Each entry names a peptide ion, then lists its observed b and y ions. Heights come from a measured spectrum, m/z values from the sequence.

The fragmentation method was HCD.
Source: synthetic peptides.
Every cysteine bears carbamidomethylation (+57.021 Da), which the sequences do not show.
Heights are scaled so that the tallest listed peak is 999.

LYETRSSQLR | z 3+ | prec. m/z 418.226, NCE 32
175.119 -- 150 = y1
277.155 -- 20 = b2
288.203 -- 30 = y2
373.717 -- 10 = y6 2+
424.241 -- 450 = y7 2+
488.762 -- 619 = y8 2+
503.294 -- 30 = y4
570.294 -- 999 = y9 2+
590.326 -- 110 = y5
965.469 -- 20 = b8

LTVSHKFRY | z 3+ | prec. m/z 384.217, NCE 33
182.081 -- 729 = y1
215.139 -- 150 = b2
243.129 -- 170 = y3 2+
338.182 -- 130 = y2
375.706 -- 699 = y5 2+
419.222 -- 659 = y6 2+
468.756 -- 230 = y7 2+
485.251 -- 549 = y3
519.280 -- 330 = y8 2+
613.346 -- 999 = y4
750.405 -- 270 = y5
837.437 -- 829 = y6
936.505 -- 20 = y7

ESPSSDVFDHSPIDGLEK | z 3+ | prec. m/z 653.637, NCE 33
147.113 -- 270 = y1
217.082 -- 170 = b2
276.155 -- 230 = y2
386.216 -- 100 = y7 2+
389.239 -- 20 = y3
446.261 -- 509 = y4
498.261 -- 170 = y9 2+
555.775 -- 90 = y10 2+
561.288 -- 240 = y5
629.309 -- 240 = y11 2+
674.372 -- 70 = y6
678.843 -- 270 = y12 2+
702.294 -- 20 = b7
736.357 -- 230 = y13 2+
771.425 -- 909 = y7
779.873 -- 559 = y14 2+
823.389 -- 999 = y15 2+
858.457 -- 509 = y8
871.915 -- 500 = y16 2+
915.431 -- 20 = y17 2+
995.516 -- 220 = y9
1110.543 -- 140 = y10
1257.611 -- 160 = y11
1356.679 -- 20 = y12

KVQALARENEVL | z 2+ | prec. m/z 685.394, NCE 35
132.102 -- 98 = y1
228.171 -- 213 = b2
231.170 -- 115 = y2
356.229 -- 131 = b3
427.266 -- 82 = b4
448.769 -- 16 = b8 2+
505.791 -- 98 = b9 2+
540.350 -- 82 = b5
570.312 -- 819 = b10 2+
619.846 -- 344 = b11 2+
759.400 -- 115 = y6
767.489 -- 33 = b7
830.437 -- 377 = y7
943.521 -- 377 = y8
1010.574 -- 49 = b9
1014.558 -- 671 = y9
1139.617 -- 180 = b10
1142.616 -- 999 = y10
1238.685 -- 16 = b11
1241.685 -- 426 = y11

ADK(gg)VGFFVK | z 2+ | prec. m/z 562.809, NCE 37
147.113 -- 539 = y1
187.071 -- 80 = b2
246.181 -- 390 = y2
393.250 -- 280 = y3
429.209 -- 310 = b3
469.777 -- 50 = y7 2+
527.290 -- 20 = y8 2+
528.278 -- 80 = b4
540.318 -- 110 = y4
585.299 -- 20 = b5
597.340 -- 999 = y5
696.408 -- 779 = y6
732.367 -- 60 = b6
879.436 -- 30 = b7
938.546 -- 80 = y7
1053.573 -- 40 = y8

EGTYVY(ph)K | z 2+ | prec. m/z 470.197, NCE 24
147.113 -- 180 = y1
187.071 -- 50 = b2
288.119 -- 40 = b3
326.641 -- 110 = y4 2+
377.165 -- 130 = y5 2+
390.142 -- 989 = y2
489.211 -- 999 = y3
550.251 -- 30 = b5
652.274 -- 460 = y4
753.322 -- 110 = y5
810.343 -- 50 = y6

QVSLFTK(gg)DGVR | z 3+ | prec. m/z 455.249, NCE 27
175.119 -- 130 = y1
228.134 -- 100 = b2
274.187 -- 30 = y2
331.209 -- 529 = y3
344.690 -- 260 = y5 2+
395.214 -- 500 = y6 2+
428.250 -- 30 = b4
446.236 -- 999 = y4
468.749 -- 629 = y7 2+
525.291 -- 80 = y8 2+
568.807 -- 190 = y9 2+
575.319 -- 70 = b5
618.341 -- 30 = y10 2+
688.374 -- 390 = y5
789.421 -- 320 = y6
936.490 -- 250 = y7

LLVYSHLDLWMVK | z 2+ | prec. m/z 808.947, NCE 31
147.113 -- 360 = y1
227.175 -- 999 = b2
246.181 -- 260 = y2
326.244 -- 230 = b3
377.222 -- 180 = y3
521.281 -- 200 = y8 2+
563.301 -- 120 = y4
564.797 -- 210 = y9 2+
646.329 -- 330 = y10 2+
676.385 -- 150 = y5
686.360 -- 40 = b11 2+
695.863 -- 430 = y11 2+
713.398 -- 100 = b6
752.405 -- 240 = y12 2+
791.412 -- 290 = y6
826.482 -- 90 = b7
904.496 -- 280 = y7
941.509 -- 170 = b8
1041.555 -- 290 = y8
1054.593 -- 240 = b9
1128.587 -- 420 = y9
1240.672 -- 220 = b10
1291.650 -- 450 = y10
1371.713 -- 160 = b11
1390.719 -- 220 = y11
1470.781 -- 70 = b12

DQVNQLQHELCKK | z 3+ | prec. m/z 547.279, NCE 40
147.113 -- 348 = y1
244.093 -- 999 = b2
275.208 -- 206 = y2
343.161 -- 54 = b3
407.716 -- 152 = y6 2+
435.238 -- 250 = y3
471.745 -- 33 = y7 2+
528.287 -- 109 = y8 2+
548.323 -- 217 = y4
592.316 -- 43 = y9 2+
603.299 -- 22 = b10 2+
649.338 -- 217 = y10 2+
677.365 -- 228 = y5
698.872 -- 119 = y11 2+
814.424 -- 391 = y6
942.483 -- 141 = y7
1055.567 -- 119 = y8

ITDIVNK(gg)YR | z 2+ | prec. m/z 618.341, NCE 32
175.119 -- 110 = y1
215.139 -- 210 = b2
330.166 -- 500 = b3
338.182 -- 140 = y2
347.685 -- 10 = y4 2+
397.219 -- 20 = y5 2+
443.250 -- 60 = b4
561.799 -- 50 = y8 2+
580.320 -- 160 = y3
694.363 -- 789 = y4
793.432 -- 999 = y5
906.516 -- 370 = y6
1021.543 -- 909 = y7
1122.590 -- 420 = y8

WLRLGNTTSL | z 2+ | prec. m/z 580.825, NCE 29
132.102 -- 220 = y1
219.134 -- 999 = y2
300.171 -- 80 = b2
320.182 -- 90 = y3
370.714 -- 40 = b6 2+
421.229 -- 80 = y4
456.272 -- 130 = b3
471.761 -- 80 = b8 2+
515.277 -- 110 = b9 2+
569.356 -- 60 = b4
626.377 -- 70 = b5
705.378 -- 30 = y7
740.420 -- 200 = b6
841.468 -- 320 = b7
861.479 -- 210 = y8
942.516 -- 699 = b8
974.563 -- 60 = y9
1029.548 -- 190 = b9